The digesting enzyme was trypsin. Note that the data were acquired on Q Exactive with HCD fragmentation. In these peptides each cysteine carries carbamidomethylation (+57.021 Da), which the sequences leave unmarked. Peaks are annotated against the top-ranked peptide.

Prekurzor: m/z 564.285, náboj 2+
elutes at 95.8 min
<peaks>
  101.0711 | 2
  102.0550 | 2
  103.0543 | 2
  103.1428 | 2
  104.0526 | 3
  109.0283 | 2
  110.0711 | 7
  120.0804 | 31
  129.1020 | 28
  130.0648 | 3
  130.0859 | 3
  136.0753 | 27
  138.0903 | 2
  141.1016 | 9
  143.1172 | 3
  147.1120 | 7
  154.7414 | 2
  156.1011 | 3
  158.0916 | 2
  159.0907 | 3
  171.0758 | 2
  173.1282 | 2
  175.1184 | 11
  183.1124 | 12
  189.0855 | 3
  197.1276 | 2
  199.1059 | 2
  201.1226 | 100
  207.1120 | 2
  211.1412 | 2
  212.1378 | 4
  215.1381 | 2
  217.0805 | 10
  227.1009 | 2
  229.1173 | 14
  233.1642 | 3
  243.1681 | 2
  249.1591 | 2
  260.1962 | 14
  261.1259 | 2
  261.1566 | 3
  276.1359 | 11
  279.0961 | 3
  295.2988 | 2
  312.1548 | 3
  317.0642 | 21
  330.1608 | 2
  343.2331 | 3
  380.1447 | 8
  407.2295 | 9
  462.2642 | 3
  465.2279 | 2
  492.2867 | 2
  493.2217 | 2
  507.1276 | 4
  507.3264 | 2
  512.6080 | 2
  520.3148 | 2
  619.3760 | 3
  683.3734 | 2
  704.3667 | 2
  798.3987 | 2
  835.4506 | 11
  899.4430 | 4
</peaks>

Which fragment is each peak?
y_2 +KI (260.1962) | y_3 +M(+15.99) (407.2295) | y_4 +L (520.3148) | y_5 +Y (683.3734) | y_6 +D (798.3987) | y_7 +T (899.4430) | b_2 +DL (229.1173) | b_3 +T (330.1608) | y_2-NH3 (243.1681) | y_3-CH4SO (343.2331) | y_5-CH4SO (619.3760) | y_7-CH4SO (835.4506) | b_3-H2O (312.1548) | a_2 (201.1226) | internal TD-CO (189.0855) | internal LT-H2O (197.1276) | internal LT (215.1381) | internal TD (217.0805) | internal LM(+15.99) (261.1259) | internal M(+15.99)K (276.1359) | internal DY (279.0961) | internal TDY (380.1447) | internal LTDY (493.2217) | Imm-M (104.0526) | Imm-Y (136.0753)

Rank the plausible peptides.
DLTDYLM(+15.99)KI [very strong, 99%]

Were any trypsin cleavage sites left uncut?
The peptide has 1, after K8.

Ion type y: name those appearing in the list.
y2, y3, y4, y5, y6 and y7.